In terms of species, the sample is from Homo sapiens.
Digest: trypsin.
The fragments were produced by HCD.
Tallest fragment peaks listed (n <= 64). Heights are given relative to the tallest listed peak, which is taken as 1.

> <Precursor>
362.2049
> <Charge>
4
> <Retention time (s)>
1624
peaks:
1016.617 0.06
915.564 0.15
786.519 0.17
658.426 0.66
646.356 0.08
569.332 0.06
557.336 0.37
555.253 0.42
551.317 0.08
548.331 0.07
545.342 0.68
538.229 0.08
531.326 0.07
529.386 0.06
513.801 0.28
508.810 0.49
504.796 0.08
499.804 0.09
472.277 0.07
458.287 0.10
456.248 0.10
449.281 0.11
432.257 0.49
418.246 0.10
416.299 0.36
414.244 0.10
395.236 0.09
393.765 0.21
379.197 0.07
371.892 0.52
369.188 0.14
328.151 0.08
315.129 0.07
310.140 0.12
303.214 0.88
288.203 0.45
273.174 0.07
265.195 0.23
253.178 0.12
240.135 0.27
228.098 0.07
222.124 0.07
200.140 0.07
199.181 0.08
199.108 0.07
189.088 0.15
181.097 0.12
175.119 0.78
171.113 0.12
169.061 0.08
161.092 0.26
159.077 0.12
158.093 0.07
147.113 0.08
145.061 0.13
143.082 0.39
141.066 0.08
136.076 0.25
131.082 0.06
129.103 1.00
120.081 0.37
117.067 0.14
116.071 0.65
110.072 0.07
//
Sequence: STGSPTEKLIEKR
Confidence in the match: 0.99
Could also be: none found
Chemical formula: C61H108N18O22
Precursor error: +1.3 ppm
Share of listed intensity explained: 57%
Protein's organism: Homo sapiens
Order taken from the database: S1-T2, G3-S4
Peaks accounted for: 117.067 internal GS-CO, 131.082 internal TG-CO, 141.066 internal TG-H2O, 145.061 internal GS, 158.093 y1-NH3, 159.077 internal TG, 161.092 a2, 171.113 internal PT-CO, 175.119 y1, 181.097 internal PT-H2O, 189.088 b2, 199.108 internal PT, 228.098 b3-H2O, 273.174 y4++, 303.214 y2, 310.140 internal PTE-H2O, 315.129 b4-H2O, 328.151 internal PTE, 371.892 y9+++, 393.765 y6++, 414.244 y3-H2O, 432.257 y3, 449.281 y7-H2O++, 456.248 internal PTEK, 458.287 y7++, 472.277 internal TEKL, 499.804 y8-H2O++, 508.810 y8++, 545.342 y4, 548.331 y9-H2O++, 557.336 y9++, 569.332 internal PTEKL, 658.426 y5, 786.519 y6, 915.564 y7, 1016.617 y8